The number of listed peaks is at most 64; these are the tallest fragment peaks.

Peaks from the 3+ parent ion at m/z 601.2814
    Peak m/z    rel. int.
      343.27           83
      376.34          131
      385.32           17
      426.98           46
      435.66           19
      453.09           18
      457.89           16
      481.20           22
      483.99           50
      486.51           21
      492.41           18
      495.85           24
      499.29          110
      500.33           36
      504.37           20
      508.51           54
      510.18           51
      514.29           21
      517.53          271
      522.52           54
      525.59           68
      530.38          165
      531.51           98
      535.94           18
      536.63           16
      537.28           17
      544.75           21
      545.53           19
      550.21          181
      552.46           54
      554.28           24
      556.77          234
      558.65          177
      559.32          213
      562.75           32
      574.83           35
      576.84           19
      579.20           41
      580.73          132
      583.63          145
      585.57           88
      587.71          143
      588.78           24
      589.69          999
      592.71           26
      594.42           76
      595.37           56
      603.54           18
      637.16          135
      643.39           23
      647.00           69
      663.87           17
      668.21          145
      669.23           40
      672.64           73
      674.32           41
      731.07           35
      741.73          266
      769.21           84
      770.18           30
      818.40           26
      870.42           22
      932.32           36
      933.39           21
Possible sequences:
1. [TMT6plex]-MELAGSNTTASS[Phospho]PAR (85%)
2. [TMT6plex]-MELAGSNTT[Phospho]ASSPAR (5%)
3. [TMT6plex]-MELAGSNT[Phospho]TASSPAR (5%)
PTMs: a TMT 6/10/11-plex tag on the N-terminus and phosphorylation on S12
Molecular formula: C67[13C]4H122N20[15N]O29PS
Error: -3.1 ppm
Matched intensity: 25%
Bonds covered: 7 of 14
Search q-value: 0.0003
Source protein: Bromodomain adjacent to zinc finger domain protein 2A (BAZ2A, Q9UIF9)
Position in protein: 1173-1187
Organism: Homo sapiens
Precursor neutral mass: 1800.822 Da
Residues the ladder does not order: M1-A4, G5-S6, A10-S11, P13-R15
Ion assignments (top candidate): 517.53 (b8(2+)); 558.65 (b9-H2O(2+)); 668.21 (y6); 376.34 (y7-H2O(2+)); 499.29 (y5-H3PO4); 769.21 (y7); 343.27 (y3); 510.18 (y4); 674.32 (b4); 579.20 (y5-H2O); 669.23 (y6 M+1); 932.32 (b7); 500.33 (y5-H3PO4 M+1); 770.18 (y7 M+1); 818.40 (b6); 870.42 (y8); 933.39 (b7 M+1)

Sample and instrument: The sample material stems from Homo sapiens. The protein sample was treated with trypsin for digestion. Fragmentation was carried out by CID, with Orbitrap Fusion Lumos as the instrument. Fragments were measured at unit resolution, so match them within 0.5 m/z.